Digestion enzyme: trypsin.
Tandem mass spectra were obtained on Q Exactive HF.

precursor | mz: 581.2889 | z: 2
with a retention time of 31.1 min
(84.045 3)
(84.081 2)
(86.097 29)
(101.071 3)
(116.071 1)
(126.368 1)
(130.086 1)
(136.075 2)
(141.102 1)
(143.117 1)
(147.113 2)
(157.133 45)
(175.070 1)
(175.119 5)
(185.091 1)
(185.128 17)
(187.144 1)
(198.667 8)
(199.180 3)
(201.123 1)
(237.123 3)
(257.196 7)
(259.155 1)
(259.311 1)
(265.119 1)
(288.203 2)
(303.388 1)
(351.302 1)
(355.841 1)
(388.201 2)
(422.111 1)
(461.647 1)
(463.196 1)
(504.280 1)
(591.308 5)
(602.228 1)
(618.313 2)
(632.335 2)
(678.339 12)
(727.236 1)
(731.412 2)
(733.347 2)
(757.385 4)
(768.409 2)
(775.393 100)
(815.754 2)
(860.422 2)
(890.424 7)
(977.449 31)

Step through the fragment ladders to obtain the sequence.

In neutral form, the 2+ precursor at m/z 581.2889 has a mass of 1160.563 Da.

y series | from C-terminus | start H2O + H+ (19.018):
y1 175.119: +156.101 = R
y2 288.203: +113.084 = L/I
y4 504.280: +216.077 = a gap (could be D + T, or E + S, in either order)
y5 591.308: +87.028 = S
y6 678.339: +87.031 = S
y7 775.393: +97.054 = P
y8 890.424: +115.031 = D
y9 977.449: +87.025 = S
Beyond the last y ion, up to the whole peptide (MH+): 184.12 = a gap (could be A + L/I, in either order)

What the steps support is [184.12]SDPSS[216.077]LR; they leave the rest open. Leu and Ile weigh the same, so both are written L.

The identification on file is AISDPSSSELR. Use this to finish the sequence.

184.12 = AI (calculated 184.121)
216.077 = SE (calculated 216.075)
Calculated mass 1160.567 Da; observed 1160.563 Da.

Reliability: very high, 99%
Matched peaks: 175.119: y1, 288.203: y2, 504.280: y4, 591.308: y5, 678.339: y6, 775.393: y7, 388.201: y7^2, 890.424: y8, 977.449: y9, 185.128: b2, 757.385: y7-H2O, 157.133: a2, 175.070: int SS, 185.091: int PS, 201.123: int IS, 84.045: imm E-H2O, 86.097: imm L/I